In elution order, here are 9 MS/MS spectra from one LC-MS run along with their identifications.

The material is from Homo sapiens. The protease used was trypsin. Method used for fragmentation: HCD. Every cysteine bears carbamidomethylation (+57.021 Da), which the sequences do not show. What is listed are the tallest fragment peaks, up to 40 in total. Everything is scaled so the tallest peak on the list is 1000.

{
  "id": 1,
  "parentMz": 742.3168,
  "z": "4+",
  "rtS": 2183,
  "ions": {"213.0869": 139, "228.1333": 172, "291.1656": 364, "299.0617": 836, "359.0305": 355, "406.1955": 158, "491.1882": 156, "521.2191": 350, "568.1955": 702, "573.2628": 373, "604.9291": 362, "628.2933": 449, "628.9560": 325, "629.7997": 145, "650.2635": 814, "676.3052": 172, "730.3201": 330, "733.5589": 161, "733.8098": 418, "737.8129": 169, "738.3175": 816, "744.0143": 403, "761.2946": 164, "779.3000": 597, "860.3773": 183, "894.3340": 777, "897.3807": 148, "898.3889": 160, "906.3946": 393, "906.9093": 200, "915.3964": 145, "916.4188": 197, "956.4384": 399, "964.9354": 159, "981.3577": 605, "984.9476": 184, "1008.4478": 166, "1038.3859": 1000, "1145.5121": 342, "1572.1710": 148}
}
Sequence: EEEDKDDEEKPKIEDVGSDEEDDSGK
ID confidence: strong
Explained peaks: 291.17 -> y3 | 406.20 -> y4 | 491.19 -> y9(2+) | 521.22 -> y5 | 650.26 -> y6 | 737.81 -> parent-H2O(4+) | 761.29 -> y7-H2O | 779.30 -> y7 | 860.38 -> y16(2+) | 894.33 -> y8 | 906.39 -> b15-H2O(2+) | 915.40 -> b15(2+) | 964.94 -> b16(2+) | 981.36 -> y9 | 984.95 -> b17-NH3(2+) | 1038.39 -> y10

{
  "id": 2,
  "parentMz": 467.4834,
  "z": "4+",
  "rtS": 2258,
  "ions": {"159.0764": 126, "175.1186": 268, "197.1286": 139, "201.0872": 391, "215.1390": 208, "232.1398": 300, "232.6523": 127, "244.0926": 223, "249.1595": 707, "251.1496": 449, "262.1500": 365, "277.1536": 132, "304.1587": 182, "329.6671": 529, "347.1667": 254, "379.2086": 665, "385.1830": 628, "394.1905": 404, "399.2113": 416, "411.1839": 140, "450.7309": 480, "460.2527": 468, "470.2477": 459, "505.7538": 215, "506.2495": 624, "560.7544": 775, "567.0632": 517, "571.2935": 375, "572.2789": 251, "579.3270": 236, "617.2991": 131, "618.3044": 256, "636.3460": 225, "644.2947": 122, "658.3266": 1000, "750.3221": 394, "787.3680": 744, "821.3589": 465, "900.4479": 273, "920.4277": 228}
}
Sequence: LHQLSGSDQLESTAHSR via the M+1 peak
ID confidence: strong
Explained peaks: 175.12 -> y1 | 244.09 -> int DQ | 251.15 -> b2 | 262.15 -> y2 | 329.67 -> y6(2+) | 379.21 -> b3 | 385.18 -> y7-H2O(2+) | 394.19 -> y7(2+) | 399.21 -> y3 | 450.73 -> y8(2+) | 470.25 -> y4 | 505.75 -> y9-H2O(2+) | 506.25 -> y9-NH3(2+) | 571.29 -> y5 | 572.28 -> y10(2+) | 579.33 -> b5 | 636.35 -> b6 | 644.29 -> y12(2+) | 658.33 -> y6 | 787.37 -> y7 | 900.45 -> y8

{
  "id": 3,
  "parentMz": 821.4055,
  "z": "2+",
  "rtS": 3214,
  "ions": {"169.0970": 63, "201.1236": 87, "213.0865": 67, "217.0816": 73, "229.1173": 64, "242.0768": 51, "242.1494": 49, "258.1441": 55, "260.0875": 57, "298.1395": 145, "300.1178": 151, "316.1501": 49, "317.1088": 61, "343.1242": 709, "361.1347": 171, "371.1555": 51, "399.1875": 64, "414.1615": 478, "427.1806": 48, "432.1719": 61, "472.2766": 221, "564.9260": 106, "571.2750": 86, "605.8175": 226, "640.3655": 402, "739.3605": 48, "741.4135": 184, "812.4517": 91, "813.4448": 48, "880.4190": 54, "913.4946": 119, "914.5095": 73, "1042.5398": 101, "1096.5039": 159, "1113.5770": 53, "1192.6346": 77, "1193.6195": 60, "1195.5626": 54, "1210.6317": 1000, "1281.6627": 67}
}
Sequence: (+43.01)-SETAPAETATPAPVEK
ID confidence: very strong
Explained peaks: 169.10 -> int AP | 201.12 -> int VE-CO | 229.12 -> int VE | 242.08 -> b2-H2O | 258.14 -> y2-H2O | 260.09 -> b2 | 298.14 -> int PAE | 343.12 -> b3-H2O | 361.13 -> b3 | 399.19 -> int ETAP | 414.16 -> b4-H2O | 432.17 -> b4 | 472.28 -> y4 | 571.28 -> int PAETAT | 605.82 -> y12(2+) | 640.37 -> y6 | 741.41 -> y7 | 812.45 -> y8 | 913.49 -> y9 | 1042.54 -> y10 | 1113.58 -> y11 | 1210.63 -> y12 | 1281.66 -> y13

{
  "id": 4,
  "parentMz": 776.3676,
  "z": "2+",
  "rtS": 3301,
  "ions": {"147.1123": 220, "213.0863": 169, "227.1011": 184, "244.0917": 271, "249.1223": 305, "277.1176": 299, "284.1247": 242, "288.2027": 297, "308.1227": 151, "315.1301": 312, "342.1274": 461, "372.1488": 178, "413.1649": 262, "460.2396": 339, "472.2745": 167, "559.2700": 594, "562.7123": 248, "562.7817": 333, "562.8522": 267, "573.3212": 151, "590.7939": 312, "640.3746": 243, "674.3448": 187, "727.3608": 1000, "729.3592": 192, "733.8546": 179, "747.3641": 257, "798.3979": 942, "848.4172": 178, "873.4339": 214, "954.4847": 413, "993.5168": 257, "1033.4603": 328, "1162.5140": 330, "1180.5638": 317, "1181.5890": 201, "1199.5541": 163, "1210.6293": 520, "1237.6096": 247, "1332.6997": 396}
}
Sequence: (+43.01)-AEAGPEGVAPAPEGEK
ID confidence: very strong
Explained peaks: 147.11 -> y1 | 244.09 -> b2 | 284.12 -> int GPE | 315.13 -> b3 | 372.15 -> b4 | 413.16 -> int PEGE | 559.27 -> y5 | 590.79 -> y12(2+) | 727.36 -> y7 | 798.40 -> y8 | 954.48 -> y10 | 1237.61 -> y13

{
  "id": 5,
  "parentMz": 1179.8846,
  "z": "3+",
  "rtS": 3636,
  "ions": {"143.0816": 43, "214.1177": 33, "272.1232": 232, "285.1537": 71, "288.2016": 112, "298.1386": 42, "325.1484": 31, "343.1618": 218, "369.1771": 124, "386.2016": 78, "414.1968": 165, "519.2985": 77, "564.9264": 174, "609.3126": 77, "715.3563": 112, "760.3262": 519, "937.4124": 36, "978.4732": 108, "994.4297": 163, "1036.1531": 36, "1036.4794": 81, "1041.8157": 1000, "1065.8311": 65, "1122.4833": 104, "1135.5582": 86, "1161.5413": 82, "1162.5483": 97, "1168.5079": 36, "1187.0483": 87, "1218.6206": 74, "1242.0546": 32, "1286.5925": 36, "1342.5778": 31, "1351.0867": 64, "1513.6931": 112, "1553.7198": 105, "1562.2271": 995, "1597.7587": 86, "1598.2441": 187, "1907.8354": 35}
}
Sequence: AAEAAPPTQEAQGETEPTEQAPDALEQAADTSRR via the M+1 peak
ID confidence: strong
Explained peaks: 143.08 -> b2 | 272.12 -> b3 | 325.15 -> b4-H2O | 343.16 -> b4 | 369.18 -> int EAAP | 386.20 -> a5 | 414.20 -> b5 | 519.30 -> y4 | 609.31 -> y11(2+) | 715.36 -> y13(2+) | 978.47 -> y18(2+) | 1242.05 -> y23-NH3(2+) | 1513.69 -> y28(2+) | 1553.72 -> y29-NH3(2+) | 1562.23 -> y29(2+) | 1597.76 -> y30(2+)

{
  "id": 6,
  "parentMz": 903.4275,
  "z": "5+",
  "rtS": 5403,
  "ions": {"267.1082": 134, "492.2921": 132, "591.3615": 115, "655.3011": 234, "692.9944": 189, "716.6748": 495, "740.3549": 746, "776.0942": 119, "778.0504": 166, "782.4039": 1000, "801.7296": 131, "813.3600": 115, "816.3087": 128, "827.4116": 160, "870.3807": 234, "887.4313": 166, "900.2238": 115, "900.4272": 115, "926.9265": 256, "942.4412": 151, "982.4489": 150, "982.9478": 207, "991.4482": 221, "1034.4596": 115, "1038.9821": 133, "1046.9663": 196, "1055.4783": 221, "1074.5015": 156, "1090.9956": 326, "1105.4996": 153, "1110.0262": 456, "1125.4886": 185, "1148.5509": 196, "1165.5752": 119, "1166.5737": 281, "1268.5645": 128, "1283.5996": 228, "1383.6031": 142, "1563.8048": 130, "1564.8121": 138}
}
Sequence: HEAFESDLAAHQDRVEQIAAIAQELNELDYYDSHNVNTR via the M+1 peak
ID confidence: strong
Explained peaks: 267.11 -> b2 | 655.30 -> b17(3+) | 692.99 -> b18(3+) | 716.67 -> b19(3+) | 740.35 -> b20(3+) | 778.05 -> b21(3+) | 801.73 -> b22(3+) | 813.36 -> y13(2+) | 816.31 -> b7 | 827.41 -> y7 | 870.38 -> y14(2+) | 887.43 -> b24(3+) | 926.93 -> y15(2+) | 942.44 -> y8 | 982.45 -> b17(2+) | 982.95 -> b17(2+) iso1 | 991.45 -> y16(2+) | 1038.98 -> b18(2+) | 1046.97 -> y17-NH3(2+) | 1055.48 -> y17(2+) | 1074.50 -> b19(2+) | 1091.00 -> y18(2+) | 1105.50 -> y9 | 1110.03 -> b20(2+) | 1166.57 -> b21(2+) | 1268.56 -> y10 | 1383.60 -> y11

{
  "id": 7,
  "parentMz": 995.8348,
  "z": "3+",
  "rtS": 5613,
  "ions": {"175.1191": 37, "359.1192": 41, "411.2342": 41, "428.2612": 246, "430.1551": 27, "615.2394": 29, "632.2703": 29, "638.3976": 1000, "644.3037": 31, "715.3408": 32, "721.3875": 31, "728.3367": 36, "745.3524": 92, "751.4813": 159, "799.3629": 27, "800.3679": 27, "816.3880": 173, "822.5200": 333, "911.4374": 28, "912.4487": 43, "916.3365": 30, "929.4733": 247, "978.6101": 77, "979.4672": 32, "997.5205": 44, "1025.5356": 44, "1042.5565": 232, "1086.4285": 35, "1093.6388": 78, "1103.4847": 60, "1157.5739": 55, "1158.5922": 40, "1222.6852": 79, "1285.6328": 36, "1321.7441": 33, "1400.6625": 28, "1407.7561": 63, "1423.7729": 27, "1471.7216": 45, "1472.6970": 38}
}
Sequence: (+43.01)-M(+15.99)TEFGNLALIDQDAGQEDGVAIPLPGVR
ID confidence: strong
Explained peaks: 175.12 -> y1 | 359.12 -> int DQD | 411.23 -> y4-NH3 | 428.26 -> y4 | 430.16 -> int DQDA | 638.40 -> y6 | 751.48 -> y7 | 822.52 -> y8 | 978.61 -> y10 | 1093.64 -> y11 | 1222.69 -> y12 | 1407.76 -> y14

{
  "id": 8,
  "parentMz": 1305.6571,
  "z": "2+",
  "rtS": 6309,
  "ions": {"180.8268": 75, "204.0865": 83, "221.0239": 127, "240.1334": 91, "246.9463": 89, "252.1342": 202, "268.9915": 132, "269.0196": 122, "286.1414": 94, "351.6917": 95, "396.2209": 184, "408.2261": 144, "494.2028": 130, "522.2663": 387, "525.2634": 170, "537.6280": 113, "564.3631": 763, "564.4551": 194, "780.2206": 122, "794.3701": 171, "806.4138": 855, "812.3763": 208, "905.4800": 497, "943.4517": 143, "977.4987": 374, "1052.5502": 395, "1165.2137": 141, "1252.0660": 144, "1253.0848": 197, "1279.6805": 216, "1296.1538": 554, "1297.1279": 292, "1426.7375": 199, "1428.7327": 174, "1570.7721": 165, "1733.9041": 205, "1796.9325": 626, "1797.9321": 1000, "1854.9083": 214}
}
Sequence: (+42.01)-QKVEGTEPTTAFNLFVGNLNFNK
ID confidence: strong
Explained peaks: 286.14 -> int VEG | 408.23 -> y3 | 522.27 -> y4 | 806.41 -> y7 | 905.48 -> y8 | 1052.55 -> y9 | 1279.68 -> y11 | 1426.74 -> y12 | 1796.93 -> y16 | 1797.93 -> y16 iso1

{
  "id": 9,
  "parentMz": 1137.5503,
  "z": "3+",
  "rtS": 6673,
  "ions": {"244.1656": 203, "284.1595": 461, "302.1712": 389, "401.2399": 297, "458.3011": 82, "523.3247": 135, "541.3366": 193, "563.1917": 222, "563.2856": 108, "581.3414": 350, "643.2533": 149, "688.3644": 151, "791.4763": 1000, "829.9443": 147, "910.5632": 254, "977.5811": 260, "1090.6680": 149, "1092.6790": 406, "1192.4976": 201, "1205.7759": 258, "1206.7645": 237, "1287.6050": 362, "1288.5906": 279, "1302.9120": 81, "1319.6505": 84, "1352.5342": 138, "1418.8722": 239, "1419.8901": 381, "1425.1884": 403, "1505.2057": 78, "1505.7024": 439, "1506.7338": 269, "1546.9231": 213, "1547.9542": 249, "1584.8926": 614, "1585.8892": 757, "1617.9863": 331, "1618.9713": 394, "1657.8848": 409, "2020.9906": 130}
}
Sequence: STLVCPDCGNVSVTFDPFCYLSVPLPISHK via the M+1 peak
ID confidence: strong
Explained peaks: 284.16 -> b3-H2O | 302.17 -> b3 | 401.24 -> b4 | 581.34 -> y5 | 643.25 -> int PDCGNV | 791.48 -> y7 | 977.58 -> y9 | 1090.67 -> y10 | 1425.19 -> y25(2+) | 1505.21 -> y26(2+) | 1505.70 -> y26(2+) iso1 | 1657.88 -> y14